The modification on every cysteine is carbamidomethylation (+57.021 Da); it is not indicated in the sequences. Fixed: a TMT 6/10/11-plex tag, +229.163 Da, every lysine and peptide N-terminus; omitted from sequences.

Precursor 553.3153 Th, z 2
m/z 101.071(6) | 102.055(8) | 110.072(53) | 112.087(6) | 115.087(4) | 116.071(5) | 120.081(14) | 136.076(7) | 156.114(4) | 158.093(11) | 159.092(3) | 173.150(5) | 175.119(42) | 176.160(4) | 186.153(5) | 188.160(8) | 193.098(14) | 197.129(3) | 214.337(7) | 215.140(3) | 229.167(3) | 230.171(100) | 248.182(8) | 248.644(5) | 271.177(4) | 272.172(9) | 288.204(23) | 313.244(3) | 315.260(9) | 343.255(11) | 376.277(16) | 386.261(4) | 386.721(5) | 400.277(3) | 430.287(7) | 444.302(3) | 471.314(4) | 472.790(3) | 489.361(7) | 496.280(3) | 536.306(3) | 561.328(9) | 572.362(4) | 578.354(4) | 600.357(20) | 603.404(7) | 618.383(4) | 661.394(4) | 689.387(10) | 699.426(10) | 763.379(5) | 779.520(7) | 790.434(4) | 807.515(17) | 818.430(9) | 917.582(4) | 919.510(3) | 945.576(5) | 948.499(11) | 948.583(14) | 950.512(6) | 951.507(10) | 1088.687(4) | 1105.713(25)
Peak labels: y1 175.12, y2 288.20, y6 763.38, b1 343.26, b2 430.29, b3 561.33, b4 689.39, b5 818.43, y1-NH3 158.09, y2-NH3 271.18, a1 315.26, a4 661.39, a5 790.43, imm Q 101.07, imm E 102.06, imm R-NH3 112.09, tag ion 230.17
Assignment: LSMQELR, very likely, 95%
Mods: only the fixed ones; Molecular formula: C44[13C]4H85N12[15N]O14S; Monoisotopic mass: 1104.6164 Da; Bonds covered: 6 of 6; Measured neutral mass: 1104.616 Da; Residues whose order the peaks leave open: none

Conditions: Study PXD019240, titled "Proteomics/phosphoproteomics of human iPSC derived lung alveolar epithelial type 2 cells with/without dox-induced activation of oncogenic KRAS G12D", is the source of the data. Sampled organism(s): Homo sapiens. Conditions of this sample: strain: iPSC line with NKX2-1 GFP and SFTPC tdTomato reporters; material: iPSC-derived alveolar epithelial type 2 cells; genotype: doxycycline-inducible KRAS G12D in AAVS1; extract: whole proteome; tmt mix: doxycycline vs vehicle. Digestion protease: trypsin. Analysis was carried out on Q Exactive HF-X. The software merged each recognised isotope cluster into one peak at charge 1.